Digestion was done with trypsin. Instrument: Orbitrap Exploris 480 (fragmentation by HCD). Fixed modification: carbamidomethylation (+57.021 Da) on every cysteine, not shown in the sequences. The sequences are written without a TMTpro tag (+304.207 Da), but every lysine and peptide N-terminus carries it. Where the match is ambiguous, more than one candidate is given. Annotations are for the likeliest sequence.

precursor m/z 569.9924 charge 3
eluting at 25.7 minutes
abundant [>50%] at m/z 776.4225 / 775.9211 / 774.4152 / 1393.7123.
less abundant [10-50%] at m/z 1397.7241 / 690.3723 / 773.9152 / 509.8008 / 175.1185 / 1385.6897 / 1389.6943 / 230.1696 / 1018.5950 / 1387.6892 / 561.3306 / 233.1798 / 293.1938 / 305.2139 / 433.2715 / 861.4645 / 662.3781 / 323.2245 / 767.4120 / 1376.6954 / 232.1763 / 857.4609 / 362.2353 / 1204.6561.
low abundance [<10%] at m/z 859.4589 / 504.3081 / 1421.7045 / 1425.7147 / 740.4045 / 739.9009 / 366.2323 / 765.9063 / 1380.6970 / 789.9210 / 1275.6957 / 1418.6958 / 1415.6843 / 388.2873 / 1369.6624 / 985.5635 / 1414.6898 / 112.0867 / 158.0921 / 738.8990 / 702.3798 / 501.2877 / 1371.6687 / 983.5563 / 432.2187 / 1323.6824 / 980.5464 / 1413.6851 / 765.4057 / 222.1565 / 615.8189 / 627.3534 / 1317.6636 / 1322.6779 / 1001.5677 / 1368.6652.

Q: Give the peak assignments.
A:
175.1185 y1
432.2187 y4
1018.5950 y7
509.8008 y7^2
1204.6561 y9
1275.6957 y10
362.2353 b1
433.2715 b2
504.3081 b3
561.3306 b4
690.3723 b5
158.0921 y1-NH3
1001.5677 y7-NH3
501.2877 y7-NH3^2
662.3781 a5
112.0867 immonium R-NH3
305.2139 cleaved tag

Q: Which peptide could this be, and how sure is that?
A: GAAGEPGKAGER
Assignment confidence: secure, 99%

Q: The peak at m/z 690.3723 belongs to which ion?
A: m/z 690.3723 represents b5, namely the first 5 residues (GAAGE), charge 1+.

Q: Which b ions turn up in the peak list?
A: b1, b2, b3, b4 and b5.

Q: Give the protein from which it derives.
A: Collagen alpha-1(I) chain (COL1A1, P02452), residues 587 to 598.